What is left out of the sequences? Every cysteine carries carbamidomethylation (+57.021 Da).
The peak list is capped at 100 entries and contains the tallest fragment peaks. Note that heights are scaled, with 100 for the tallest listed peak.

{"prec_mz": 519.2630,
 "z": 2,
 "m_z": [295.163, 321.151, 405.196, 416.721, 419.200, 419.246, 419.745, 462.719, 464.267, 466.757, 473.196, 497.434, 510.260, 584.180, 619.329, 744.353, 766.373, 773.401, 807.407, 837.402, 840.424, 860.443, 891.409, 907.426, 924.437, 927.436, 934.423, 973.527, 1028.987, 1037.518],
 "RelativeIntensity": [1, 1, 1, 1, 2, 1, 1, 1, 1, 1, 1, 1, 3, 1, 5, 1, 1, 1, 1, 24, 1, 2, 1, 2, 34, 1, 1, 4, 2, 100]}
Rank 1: ISAM[+15.9949]K[+86.0368]EEK
Confidence in the match: 0.90
Next best: n/a
Mods: oxidation on M4 and hydroxyisobutyrylation on K5; Molecular formula: C43H76N10O17S; Precursor mass error: +0.4 ppm; Protein: Structural maintenance of chromosomes protein 3 (Smc3, Q9CW03); Protein's organism: Mus musculus; Observed mass: 1036.511 Da; Order taken from the database: none
Annotation: precursor at 1037.518; y7 at 924.437; y6 at 837.402; y4 at 619.329; precursor-H2O^2+ at 510.260; b4 at 419.200; y7^2+ at 462.719; b6-H2O at 744.353; y5 at 766.373; b7 at 891.409; y6-CH4SO at 773.401; y3 at 405.196

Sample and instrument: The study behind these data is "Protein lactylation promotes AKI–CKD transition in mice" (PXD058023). Species of origin: Mus musculus. Conditions of this sample: material: kidney. Enzyme used for proteolysis: trypsin. Measured on timsTOF Pro. Note that fragments of known charge are reported as if singly charged.